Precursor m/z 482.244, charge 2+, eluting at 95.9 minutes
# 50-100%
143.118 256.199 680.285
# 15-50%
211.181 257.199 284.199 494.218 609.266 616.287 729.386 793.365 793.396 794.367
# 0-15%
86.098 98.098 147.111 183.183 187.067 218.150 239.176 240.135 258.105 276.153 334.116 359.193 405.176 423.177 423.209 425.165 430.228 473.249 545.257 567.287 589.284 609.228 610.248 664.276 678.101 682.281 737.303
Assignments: y1 +K (147.111), y2 +E (276.153), y3 +M[+15.9949] (423.177), y4 +A (494.218), y5 +D (609.266), y6 +A (680.285), y7 +I (793.365), b2 +[+57.0215]-LI (284.199), y3-CH4SO (359.193), y3-H2O (405.176), y4-CH4SO (430.228), y5-CH4SO (545.257), y6-CH4SO (616.287), a1 (143.118), a2 (256.199), p-H2O^2 (473.249), internal AD (187.067), internal ADA (258.105), Imm-L/I (86.098), a2 isotope (257.199)
Likeliest peptide: [+57.0215]-LIADAM[+15.9949]EK (85%)
PTMs: carbamidomethylation on the N-terminus and oxidation on M6 | Molecular formula: C40H70N10O15S | Monoisotopic mass: 962.4743 Da | Matched intensity: 69% | Bonds covered: 7 of 7 | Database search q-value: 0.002 | Species: Helicobacter pylori | Precursor neutral mass: 962.473 Da

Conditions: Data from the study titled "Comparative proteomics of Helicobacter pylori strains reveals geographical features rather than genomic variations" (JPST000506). Sample details: organism: Helicobacter pylori. Cleaved with trypsin.